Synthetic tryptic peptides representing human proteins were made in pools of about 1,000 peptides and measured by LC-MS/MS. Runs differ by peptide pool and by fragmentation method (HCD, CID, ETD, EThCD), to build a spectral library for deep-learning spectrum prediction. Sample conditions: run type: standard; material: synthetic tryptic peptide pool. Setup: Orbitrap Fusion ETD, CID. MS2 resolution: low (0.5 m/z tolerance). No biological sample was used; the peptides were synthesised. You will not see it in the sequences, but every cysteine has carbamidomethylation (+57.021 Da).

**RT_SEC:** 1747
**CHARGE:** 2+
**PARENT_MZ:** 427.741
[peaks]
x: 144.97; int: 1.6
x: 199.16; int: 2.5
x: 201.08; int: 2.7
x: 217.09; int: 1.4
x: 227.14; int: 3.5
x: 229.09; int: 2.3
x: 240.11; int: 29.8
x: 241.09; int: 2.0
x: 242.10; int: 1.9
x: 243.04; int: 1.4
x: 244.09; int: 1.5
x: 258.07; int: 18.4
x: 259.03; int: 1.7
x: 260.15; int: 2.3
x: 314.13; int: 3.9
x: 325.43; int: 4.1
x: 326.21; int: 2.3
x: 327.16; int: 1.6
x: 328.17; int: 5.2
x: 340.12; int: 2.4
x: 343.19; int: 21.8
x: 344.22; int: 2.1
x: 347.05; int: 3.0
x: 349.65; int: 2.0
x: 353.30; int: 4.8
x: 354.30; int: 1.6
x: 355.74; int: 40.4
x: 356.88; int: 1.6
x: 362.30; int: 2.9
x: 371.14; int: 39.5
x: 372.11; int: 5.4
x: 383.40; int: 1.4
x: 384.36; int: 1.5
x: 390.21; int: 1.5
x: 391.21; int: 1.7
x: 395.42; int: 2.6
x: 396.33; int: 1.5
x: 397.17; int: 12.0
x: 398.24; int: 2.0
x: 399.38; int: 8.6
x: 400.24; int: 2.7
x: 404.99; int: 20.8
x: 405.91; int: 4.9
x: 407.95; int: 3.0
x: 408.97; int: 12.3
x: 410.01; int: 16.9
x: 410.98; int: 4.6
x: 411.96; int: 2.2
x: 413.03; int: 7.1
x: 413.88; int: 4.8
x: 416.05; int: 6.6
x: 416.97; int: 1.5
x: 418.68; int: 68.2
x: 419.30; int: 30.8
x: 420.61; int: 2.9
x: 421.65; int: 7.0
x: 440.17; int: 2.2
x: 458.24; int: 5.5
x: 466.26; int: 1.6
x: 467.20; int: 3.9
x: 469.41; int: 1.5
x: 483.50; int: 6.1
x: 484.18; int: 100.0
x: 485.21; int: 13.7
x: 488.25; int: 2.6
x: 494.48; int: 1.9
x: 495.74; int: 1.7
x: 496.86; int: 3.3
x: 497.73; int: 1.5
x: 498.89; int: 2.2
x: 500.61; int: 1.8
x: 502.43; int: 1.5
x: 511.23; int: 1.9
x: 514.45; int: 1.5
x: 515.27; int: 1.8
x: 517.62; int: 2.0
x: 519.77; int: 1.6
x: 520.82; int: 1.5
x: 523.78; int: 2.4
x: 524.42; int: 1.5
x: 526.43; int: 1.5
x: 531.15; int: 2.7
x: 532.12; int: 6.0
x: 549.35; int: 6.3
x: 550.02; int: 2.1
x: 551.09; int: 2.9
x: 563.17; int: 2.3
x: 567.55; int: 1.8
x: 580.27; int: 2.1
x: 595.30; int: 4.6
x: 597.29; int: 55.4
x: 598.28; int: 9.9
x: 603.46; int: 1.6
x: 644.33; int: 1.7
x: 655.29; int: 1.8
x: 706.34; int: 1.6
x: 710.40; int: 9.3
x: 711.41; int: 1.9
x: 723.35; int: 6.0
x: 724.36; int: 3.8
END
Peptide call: GSLISHQL
Assignment confidence: very strong, 99%
Modified residues: none
Bonds covered: 7 of 7
Fragment ions: 240.11 b3-18; 258.07 b3; 260.15 y2; 343.19 a4; 355.74 y6^2; 371.14 b4; 372.11 b4 13C; 397.17 y3; 398.24 y3 13C; 399.38 y7^2; 418.68 parent-18^2; 440.17 b5-18; 458.24 b5; 467.20 y4-17; 484.18 y4; 485.21 y4 13C; 580.27 y5-17; 595.30 b6; 597.29 y5; 598.28 y5 13C; 710.40 y6; 711.41 y6 13C; 723.35 b7